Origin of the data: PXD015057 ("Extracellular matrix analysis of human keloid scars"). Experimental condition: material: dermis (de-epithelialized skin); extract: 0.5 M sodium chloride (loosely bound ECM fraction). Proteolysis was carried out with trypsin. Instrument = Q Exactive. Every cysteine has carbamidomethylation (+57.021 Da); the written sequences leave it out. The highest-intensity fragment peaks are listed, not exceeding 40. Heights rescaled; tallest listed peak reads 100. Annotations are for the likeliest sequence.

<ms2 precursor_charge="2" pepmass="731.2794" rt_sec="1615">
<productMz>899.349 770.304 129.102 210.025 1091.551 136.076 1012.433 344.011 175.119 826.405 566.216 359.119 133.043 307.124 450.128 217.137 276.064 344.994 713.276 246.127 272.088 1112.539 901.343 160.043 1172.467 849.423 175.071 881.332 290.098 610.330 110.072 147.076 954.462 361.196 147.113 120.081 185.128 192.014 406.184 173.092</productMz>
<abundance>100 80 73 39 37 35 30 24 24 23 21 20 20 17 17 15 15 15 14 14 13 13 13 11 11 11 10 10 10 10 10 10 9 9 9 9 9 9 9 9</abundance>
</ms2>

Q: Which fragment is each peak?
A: 175.12 -> y1 +R, 406.18 -> y3 +CA, 566.22 -> y4 +C, 770.30 -> y6 +GF, 899.35 -> y7 +E, 1012.43 -> y8 +I, 1172.47 -> y9 +C, 175.07 -> b2 +SS, 290.10 -> b3 +D, 450.13 -> b4 +C, 881.33 -> y7-H2O, 272.09 -> b3-H2O, 147.08 -> a2, 276.06 -> int. DC, 120.08 -> F immonium, 133.04 -> C(cam) immonium

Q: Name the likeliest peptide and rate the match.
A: SSDCIEGFCCAR
How sure: firm

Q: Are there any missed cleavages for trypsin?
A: None.

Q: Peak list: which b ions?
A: b2, b3 and b4.

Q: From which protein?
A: Dickkopf-related protein 2 (DKK2, Q9UBU2), residues 186 to 197.

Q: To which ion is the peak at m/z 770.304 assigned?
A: The ion observed at m/z 770.304 is y6. It represents the last 6 residues (GFCCAR), charge 1+.